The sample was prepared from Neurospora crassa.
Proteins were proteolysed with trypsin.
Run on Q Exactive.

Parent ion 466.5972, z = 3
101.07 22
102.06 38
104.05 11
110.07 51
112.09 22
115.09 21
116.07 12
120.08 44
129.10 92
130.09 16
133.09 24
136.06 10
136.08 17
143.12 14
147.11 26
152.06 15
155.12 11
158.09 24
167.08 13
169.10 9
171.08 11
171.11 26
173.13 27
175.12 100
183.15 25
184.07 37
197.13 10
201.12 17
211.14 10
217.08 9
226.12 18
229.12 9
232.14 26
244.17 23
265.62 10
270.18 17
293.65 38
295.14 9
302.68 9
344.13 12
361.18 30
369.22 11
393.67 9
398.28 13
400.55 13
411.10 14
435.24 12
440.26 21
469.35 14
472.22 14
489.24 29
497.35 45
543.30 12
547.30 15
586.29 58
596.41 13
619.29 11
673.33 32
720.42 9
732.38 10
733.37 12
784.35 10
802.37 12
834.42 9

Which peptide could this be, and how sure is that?
KVVAVVESPQGER
Confidence: 99%

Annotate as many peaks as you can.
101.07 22 Q immonium
102.06 38 E immonium
104.05 11 unknown
110.07 51 unknown
112.09 22 R-NH3 immonium
115.09 21 unknown
116.07 12 unknown
120.08 44 unknown
129.10 92 unknown
130.09 16 unknown
133.09 24 unknown
136.06 10 unknown
136.08 17 unknown
143.12 14 unknown
147.11 26 unknown
152.06 15 unknown
155.12 11 b3-H2O++
158.09 24 y1-NH3
167.08 13 unknown
169.10 9 unknown
171.08 11 unknown
171.11 26 unknown
173.13 27 unknown
175.12 100 y1
183.15 25 unknown
184.07 37 unknown
197.13 10 unknown
201.12 17 unknown
211.14 10 b2-NH3
217.08 9 unknown
226.12 18 unknown
229.12 9 unknown
232.14 26 unknown
244.17 23 unknown
265.62 10 unknown
270.18 17 internal VVA
293.65 38 y5++
295.14 9 unknown
302.68 9 unknown
344.13 12 unknown
361.18 30 y3
369.22 11 unknown
393.67 9 unknown
398.28 13 b4
400.55 13 unknown
411.10 14 unknown
435.24 12 unknown
440.26 21 unknown
469.35 14 a5
472.22 14 y4-NH3
489.24 29 y4
497.35 45 b5
543.30 12 unknown
547.30 15 unknown
586.29 58 y5
596.41 13 b6
619.29 11 unknown
673.33 32 y6
720.42 9 unknown
732.38 10 unknown
733.37 12 unknown
784.35 10 y7-H2O
802.37 12 y7
834.42 9 unknown